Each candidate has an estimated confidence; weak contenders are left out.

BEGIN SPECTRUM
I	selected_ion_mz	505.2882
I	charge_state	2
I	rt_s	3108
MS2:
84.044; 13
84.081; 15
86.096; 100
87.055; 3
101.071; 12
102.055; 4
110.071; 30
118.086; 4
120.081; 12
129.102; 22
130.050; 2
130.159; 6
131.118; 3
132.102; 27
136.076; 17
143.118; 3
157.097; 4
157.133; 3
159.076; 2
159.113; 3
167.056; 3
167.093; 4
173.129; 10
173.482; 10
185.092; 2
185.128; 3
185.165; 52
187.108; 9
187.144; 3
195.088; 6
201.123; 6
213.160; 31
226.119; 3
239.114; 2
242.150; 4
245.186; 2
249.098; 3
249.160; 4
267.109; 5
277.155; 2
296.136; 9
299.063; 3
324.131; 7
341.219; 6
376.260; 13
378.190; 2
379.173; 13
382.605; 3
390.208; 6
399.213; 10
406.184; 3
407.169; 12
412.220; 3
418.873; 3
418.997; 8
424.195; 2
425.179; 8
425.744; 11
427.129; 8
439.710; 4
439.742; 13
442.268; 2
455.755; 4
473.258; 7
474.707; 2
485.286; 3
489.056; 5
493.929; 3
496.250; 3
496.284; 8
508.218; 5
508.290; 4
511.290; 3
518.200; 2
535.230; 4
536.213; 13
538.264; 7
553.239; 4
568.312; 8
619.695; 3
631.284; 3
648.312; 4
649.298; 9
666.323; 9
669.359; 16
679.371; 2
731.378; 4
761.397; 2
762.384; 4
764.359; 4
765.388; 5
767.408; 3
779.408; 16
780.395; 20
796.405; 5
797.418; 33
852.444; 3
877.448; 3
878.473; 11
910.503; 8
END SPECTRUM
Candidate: VLQTGHELL
Certainty: 0.99
Close rivals: none close
PTMs: none
Elemental formula: C45H76N12O14
Explained intensity: 58%
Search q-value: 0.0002
Protein: SEC14 domain and spectrin repeat-containing protein 1 (SESTD1, Q86VW0)
Location: 209-217
Species: Homo sapiens
Precursor neutral mass: 1008.562 Da
Order not fixed by the main ion series: H6-E7
Peaks accounted for:
  132.10 y1
  245.19 y2
  511.29 y4
  568.31 y5
  669.36 y6
  797.42 y7
  399.21 y7^2
  910.50 y8
  455.76 y8^2
  213.16 b2
  341.22 b3
  442.27 b4
  765.39 b7
  878.47 b8
  439.74 b8^2
  779.41 y7-H2O
  780.40 y7-NH3
  390.21 y7-H2O^2
  185.17 a2
  496.28 p-H2O^2
  159.08 int. TG
  167.09 int. GH-CO
  195.09 int. GH
  239.11 int. HE-CO
  242.15 int. LQ
  249.10 int. HE-H2O
  267.11 int. HE
  296.14 int. TGH
  324.13 int. GHE
  424.20 int. QTGH
  425.18 int. TGHE
  84.04 imm E-H2O
  86.10 imm L/I
  101.07 imm Q
  102.06 imm E
  110.07 imm H

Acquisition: The origin of the sample is Homo sapiens. Sample conditions: run type: fraction series; strain: SK-N-MC expressing HLA-A*02:01; material: cells; health: Ewing sarcoma; treatment: interferon gamma; dose: 100 IU/mL; time: 24 h; extract: HLA class I peptides (bb7.2 immunoprecipitation); fraction: 9. Enzyme: none (no digestion step). Mass spectrometer Orbitrap Fusion, fragmentation HCD.